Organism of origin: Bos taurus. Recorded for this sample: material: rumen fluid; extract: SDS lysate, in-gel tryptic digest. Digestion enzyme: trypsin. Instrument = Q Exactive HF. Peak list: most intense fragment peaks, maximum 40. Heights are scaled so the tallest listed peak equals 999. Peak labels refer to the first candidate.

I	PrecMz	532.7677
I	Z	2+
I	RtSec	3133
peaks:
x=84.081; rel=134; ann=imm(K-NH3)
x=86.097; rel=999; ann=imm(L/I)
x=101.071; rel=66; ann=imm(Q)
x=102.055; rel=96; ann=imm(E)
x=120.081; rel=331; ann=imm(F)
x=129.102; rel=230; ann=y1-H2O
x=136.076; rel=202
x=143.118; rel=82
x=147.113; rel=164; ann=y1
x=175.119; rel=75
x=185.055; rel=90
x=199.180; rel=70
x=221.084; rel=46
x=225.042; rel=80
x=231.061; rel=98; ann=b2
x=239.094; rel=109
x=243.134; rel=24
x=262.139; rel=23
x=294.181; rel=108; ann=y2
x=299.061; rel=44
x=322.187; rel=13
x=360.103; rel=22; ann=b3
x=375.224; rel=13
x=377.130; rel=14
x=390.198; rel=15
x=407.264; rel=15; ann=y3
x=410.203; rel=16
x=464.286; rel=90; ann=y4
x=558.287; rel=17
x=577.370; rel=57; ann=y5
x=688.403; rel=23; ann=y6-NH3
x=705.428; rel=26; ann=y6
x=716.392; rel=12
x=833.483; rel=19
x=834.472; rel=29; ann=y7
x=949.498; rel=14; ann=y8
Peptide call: N(+0.98)DEQLGLFK, probability 0.99
Elemental formula: C47H73N11O17 | Bond coverage: 8 of 8 | Source protein: Mucin-5B (MUC5B, F2FB42) | Organism: Bos taurus